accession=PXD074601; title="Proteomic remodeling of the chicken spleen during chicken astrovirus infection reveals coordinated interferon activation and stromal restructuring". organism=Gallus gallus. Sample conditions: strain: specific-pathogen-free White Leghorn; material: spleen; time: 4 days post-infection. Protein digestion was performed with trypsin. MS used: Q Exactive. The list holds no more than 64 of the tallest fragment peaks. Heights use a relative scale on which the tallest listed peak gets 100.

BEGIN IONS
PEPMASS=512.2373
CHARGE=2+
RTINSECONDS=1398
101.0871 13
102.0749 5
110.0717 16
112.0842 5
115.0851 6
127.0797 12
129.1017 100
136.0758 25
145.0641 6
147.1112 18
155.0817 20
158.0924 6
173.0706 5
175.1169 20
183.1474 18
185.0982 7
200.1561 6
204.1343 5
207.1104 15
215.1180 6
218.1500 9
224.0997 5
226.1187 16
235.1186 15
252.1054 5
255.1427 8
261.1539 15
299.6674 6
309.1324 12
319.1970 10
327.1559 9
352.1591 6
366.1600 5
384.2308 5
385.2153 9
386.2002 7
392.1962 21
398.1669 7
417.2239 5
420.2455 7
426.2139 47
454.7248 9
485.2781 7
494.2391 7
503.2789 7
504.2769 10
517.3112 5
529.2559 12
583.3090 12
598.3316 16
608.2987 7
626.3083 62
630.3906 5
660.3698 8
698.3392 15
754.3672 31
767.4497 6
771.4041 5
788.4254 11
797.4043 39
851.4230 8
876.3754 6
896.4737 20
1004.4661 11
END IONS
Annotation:
H immonium 110.0717
y1-H2O 129.1017
y1 147.1112
y2 204.1343
int. PGA 226.1187
y3 261.1539
int. PHM 366.1600
y4 392.1962
b5 398.1669
y9++ 426.2139
y10++ 454.7248
y5 529.2559
y6 626.3083
y8 754.3672
y9 851.4230
Match: DGPGAPHMGGK - 99%
PTMs: none; Chemical formula: C42H66N14O14S; Calculated monoisotopic mass: 1022.4604 Da; Error: -0.3 ppm; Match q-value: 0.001; Precursor neutral mass: 1022.460 Da; Specificity: one end was not made by the enzyme